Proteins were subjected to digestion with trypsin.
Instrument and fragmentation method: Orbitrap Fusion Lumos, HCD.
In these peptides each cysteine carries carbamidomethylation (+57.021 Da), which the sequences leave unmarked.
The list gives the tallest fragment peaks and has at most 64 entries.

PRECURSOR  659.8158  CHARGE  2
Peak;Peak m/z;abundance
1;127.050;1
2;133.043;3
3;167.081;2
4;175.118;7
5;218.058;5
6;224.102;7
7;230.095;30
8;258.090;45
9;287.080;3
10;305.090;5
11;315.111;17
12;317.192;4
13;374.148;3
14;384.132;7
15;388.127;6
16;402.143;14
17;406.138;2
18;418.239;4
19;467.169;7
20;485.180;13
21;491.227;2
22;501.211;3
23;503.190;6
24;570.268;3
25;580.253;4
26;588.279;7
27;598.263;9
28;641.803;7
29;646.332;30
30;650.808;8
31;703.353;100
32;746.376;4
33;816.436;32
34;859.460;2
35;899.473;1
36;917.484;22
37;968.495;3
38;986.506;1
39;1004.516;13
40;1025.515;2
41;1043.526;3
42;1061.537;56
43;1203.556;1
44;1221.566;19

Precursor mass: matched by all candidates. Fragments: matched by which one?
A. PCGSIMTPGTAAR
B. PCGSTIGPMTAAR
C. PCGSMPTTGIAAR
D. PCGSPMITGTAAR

Pick B, PCGSTIGPMTAAR. The counts of b and y ions that match are 10 for A, 14 for B, 9 for C and 10 for D.

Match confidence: high, 99%
Peak labels: 703.353 = y7 | 1061.537 = y11 | 258.090 = b2 | 816.436 = y8 | 230.095 = a2 | 646.332 = y6 | 917.484 = y9 | 1221.566 = y12 | 315.111 = b3 | 402.143 = b4 | 1004.516 = y10 | 485.180 = b5-H2O | 598.263 = b6-H2O | 650.808 = parent-H2O++ | 175.118 = y1 | 384.132 = b4-H2O | 503.190 = b5 | 305.090 = int CGS | 218.058 = int CG | 418.239 = y4 | 317.192 = y3 | 1043.526 = y11-H2O | 374.148 = a4 | 133.043 = immonium C(cam) | 287.080 = int CGS-H2O | 406.138 = int CGST | 899.473 = y9-H2O | 1203.556 = y12-H2O | 986.506 = y10-H2O